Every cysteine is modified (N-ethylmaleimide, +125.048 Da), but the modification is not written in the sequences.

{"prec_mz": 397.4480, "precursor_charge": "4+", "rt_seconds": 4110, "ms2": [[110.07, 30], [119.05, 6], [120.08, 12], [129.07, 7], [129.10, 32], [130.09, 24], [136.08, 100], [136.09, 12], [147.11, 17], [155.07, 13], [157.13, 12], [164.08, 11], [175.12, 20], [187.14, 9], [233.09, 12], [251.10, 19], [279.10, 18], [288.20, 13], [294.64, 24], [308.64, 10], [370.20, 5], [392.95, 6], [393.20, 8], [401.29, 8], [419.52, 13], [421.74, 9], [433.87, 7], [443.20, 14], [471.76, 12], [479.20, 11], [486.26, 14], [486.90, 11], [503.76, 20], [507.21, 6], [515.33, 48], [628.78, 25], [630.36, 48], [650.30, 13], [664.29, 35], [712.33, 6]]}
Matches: {"(+26)-HWEHEERPEAIK": 0.85, "something else": 0.15}
Theoretical neutral mass: 1585.7637 Da; Precursor mass error: -0.5 ppm; Matched intensity: 40%; Bond coverage: 7 of 11; Neutral mass: 1585.763 Da
Fragment matches: 110.07 immonium H, 129.10 y1-18, 130.09 y1-17, 136.09 a1, 147.11 y1, 164.08 b1, 308.64 b4(2+), 370.20 y9(3+), 392.95 p-18(4+), 393.20 p-17(4+), 419.52 b9(3+), 421.74 y7(2+), 443.20 b10(3+), 479.20 b3, 486.26 y8(2+), 507.21 b7-17(2+), 628.78 b9(2+), 664.29 b10(2+), 712.33 b11-17(2+)

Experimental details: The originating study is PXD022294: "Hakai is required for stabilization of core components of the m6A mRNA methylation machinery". The biological source of the sample is Drosophila melanogaster. Sample details: strain: S2R+; material: cells; genotype: control knockdown (lacZ dsRNA). The sample was digested using trypsin. Acquired on Q Exactive Plus with HCD.